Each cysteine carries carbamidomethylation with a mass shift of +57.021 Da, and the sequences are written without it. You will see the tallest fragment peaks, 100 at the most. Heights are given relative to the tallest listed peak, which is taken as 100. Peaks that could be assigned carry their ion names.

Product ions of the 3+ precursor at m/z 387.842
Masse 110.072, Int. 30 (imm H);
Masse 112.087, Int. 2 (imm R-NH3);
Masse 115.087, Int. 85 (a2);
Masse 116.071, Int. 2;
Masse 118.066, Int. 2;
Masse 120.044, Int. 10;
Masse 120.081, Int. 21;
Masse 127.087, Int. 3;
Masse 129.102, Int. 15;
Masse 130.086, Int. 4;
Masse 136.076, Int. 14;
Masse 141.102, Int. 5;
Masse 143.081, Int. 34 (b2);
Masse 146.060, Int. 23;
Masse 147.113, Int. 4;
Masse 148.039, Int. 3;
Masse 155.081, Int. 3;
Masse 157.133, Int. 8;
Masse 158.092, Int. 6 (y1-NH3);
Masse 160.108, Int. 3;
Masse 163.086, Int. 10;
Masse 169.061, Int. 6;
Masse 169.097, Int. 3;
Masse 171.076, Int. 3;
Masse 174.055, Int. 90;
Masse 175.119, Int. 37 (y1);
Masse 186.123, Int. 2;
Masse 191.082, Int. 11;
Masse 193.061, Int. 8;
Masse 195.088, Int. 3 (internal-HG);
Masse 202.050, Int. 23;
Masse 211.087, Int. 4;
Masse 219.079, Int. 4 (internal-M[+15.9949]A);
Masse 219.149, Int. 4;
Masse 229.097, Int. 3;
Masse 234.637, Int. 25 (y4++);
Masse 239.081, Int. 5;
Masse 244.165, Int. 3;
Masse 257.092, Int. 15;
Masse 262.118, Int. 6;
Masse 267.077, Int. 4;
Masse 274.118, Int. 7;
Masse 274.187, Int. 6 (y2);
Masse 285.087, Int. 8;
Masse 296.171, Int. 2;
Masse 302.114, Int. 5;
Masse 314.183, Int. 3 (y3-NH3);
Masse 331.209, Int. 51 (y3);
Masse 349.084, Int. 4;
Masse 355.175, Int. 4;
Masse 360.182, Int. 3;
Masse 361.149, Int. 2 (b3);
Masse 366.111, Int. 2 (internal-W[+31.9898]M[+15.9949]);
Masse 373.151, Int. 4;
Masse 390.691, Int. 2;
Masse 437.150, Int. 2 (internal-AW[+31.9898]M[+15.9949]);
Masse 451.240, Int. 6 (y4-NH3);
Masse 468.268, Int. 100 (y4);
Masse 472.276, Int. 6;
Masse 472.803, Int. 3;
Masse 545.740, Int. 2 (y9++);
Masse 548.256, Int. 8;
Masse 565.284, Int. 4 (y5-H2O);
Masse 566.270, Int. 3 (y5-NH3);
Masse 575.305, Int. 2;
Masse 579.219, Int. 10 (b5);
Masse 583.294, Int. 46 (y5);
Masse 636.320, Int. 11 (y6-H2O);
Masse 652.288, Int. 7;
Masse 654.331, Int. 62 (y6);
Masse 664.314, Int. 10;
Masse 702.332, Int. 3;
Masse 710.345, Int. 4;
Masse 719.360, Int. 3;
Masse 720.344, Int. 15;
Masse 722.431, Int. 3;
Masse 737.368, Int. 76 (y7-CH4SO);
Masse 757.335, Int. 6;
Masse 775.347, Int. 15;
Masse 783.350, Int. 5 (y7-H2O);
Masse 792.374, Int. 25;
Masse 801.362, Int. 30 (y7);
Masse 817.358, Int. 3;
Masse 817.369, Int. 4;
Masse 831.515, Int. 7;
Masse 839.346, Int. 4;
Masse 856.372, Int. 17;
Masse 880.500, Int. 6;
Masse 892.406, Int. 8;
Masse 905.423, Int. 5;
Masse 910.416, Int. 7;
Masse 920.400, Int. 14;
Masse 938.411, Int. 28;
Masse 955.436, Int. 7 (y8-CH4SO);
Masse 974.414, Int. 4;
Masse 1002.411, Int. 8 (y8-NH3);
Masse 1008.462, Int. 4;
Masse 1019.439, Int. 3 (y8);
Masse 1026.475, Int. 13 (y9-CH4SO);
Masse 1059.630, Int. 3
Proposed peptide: AAW[+31.9898]M[+15.9949]ADHGVR [highly likely]
Modified residues: dioxidation on W3 and oxidation on M4; Chemical formula: C48H72N16O16S; Intensity explained: 54%; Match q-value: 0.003; Observed mass: 1160.504 Da; Residues whose order the peaks leave open: none

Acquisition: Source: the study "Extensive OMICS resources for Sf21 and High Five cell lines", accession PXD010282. Species in the dataset: Spodoptera frugiperda and Trichoplusia ni. Sample details: strain: Sf21; material: cells; extract: tryptic peptides, high pH reversed-phase prefractionated; method: MaxQuant Andromeda peak list, HCD FTMS. The protease used was trypsin. Note that fragments of known charge are reported as if singly charged.